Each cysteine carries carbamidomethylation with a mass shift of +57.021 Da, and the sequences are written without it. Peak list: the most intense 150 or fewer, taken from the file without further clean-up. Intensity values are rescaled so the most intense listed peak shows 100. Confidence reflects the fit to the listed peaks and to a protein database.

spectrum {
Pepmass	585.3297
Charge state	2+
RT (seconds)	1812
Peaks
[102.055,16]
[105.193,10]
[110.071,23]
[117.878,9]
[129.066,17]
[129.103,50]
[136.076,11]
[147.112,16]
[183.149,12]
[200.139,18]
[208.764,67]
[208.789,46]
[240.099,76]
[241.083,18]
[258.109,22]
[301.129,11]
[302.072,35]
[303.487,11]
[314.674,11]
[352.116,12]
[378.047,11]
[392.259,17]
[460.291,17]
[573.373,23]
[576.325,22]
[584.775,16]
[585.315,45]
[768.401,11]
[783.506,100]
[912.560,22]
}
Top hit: EQEPILANKK 0.99
Precursor error: -0.3 ppm | Matched intensity: 51% | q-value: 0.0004 | Source protein: Fructose-1,6-bisphosphatase class 3 (fbp, A0A3Q8CA83) | Organism: Liquorilactobacillus hordei | Neutral mass: 1168.645 Da
Peak labels: [(147.112, "y1"), (460.291, "y4"), (573.373, "y5"), (783.506, "y7"), (392.259, "y7++"), (912.560, "y8"), (258.109, "b2"), (129.103, "y1-H2O"), (240.099, "b2-H2O"), (241.083, "b2-NH3"), (102.055, "a1"), (576.325, "precursor-H2O++")]

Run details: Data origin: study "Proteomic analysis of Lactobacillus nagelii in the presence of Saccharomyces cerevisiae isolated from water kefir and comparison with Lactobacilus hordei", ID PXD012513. Sample conditions: organism: Liquorilactobacillus hordei; strain: TMW 1.1822; material: whole culture cells; treatment: none (single culture); time: 10 hour; medium: water kefir medium. Proteolysis was carried out with trypsin. Acquisition details: instrument Q Exactive HF, fragmentation HCD.